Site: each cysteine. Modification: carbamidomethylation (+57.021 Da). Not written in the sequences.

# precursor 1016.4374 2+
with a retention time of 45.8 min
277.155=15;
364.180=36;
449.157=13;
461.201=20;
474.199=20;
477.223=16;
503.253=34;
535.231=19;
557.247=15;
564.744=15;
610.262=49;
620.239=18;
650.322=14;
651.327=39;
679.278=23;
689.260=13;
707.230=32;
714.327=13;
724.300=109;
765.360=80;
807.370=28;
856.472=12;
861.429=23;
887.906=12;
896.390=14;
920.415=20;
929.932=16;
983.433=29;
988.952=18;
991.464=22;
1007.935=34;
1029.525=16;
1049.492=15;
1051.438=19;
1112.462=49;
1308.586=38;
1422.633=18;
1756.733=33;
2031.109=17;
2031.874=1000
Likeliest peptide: YLSDMNPVESMDFVNDR
Assignment confidence: 99%
Mods: none; Calculated monoisotopic mass: 2030.8714 Da; Backbone bonds with an ion: 10 of 16; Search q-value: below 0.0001; Observed mass: 2030.860 Da; Residues whose order the peaks leave open: Y1-L2, D4-M5, P7-V8, V14-R17
Peak identities: [(503.253, "y4"), (650.322, "y5"), (765.360, "y6"), (896.390, "y7"), (983.433, "y8"), (1112.462, "y9"), (1308.586, "y11"), (1422.633, "y12"), (277.155, "b2"), (364.180, "b3"), (610.262, "b5"), (724.300, "b6"), (920.415, "b8"), (461.201, "b4-H2O"), (1007.935, "prec-NH3^2"), (2031.874, "prec")]

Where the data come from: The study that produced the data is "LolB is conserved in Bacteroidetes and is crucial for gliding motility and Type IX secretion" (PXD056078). Origin (species): Flavobacterium johnsoniae. Digestion was done with trypsin. The instrument in this experiment was timsTOF Pro.